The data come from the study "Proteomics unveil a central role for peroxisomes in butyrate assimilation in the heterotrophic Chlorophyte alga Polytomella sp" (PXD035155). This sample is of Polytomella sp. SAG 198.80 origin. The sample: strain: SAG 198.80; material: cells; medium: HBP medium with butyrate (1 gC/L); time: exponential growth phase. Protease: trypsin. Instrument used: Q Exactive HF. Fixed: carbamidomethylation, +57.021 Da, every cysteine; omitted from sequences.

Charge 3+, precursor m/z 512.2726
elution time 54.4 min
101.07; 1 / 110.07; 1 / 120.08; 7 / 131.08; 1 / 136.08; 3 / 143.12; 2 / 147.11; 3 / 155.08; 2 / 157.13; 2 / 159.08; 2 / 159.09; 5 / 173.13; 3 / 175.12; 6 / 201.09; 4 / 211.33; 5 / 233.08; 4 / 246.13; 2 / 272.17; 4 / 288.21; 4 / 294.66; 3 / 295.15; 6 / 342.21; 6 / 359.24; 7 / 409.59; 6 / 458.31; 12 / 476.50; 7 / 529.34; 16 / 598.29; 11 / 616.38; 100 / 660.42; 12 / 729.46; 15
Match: GAAEFGSWISAVALR
Confidence in the match: secure, 99%
Monoisotopic mass: 1533.7940 Da
Precursor mass error: +1.3 ppm
Bond coverage: 7 of 14
Measured neutral mass: 1533.796 Da
Peak identities: a2 = 101.07 | F immonium = 120.08 | internal SA-CO = 131.08 | internal SA = 159.08 | W immonium = 159.09 | y1 = 175.12 | internal AE = 201.09 | y2 = 288.21 | y3-NH3 = 342.21 | y3 = 359.24 | y4 = 458.31 | y5 = 529.34 | y6 = 616.38 | y7 = 729.46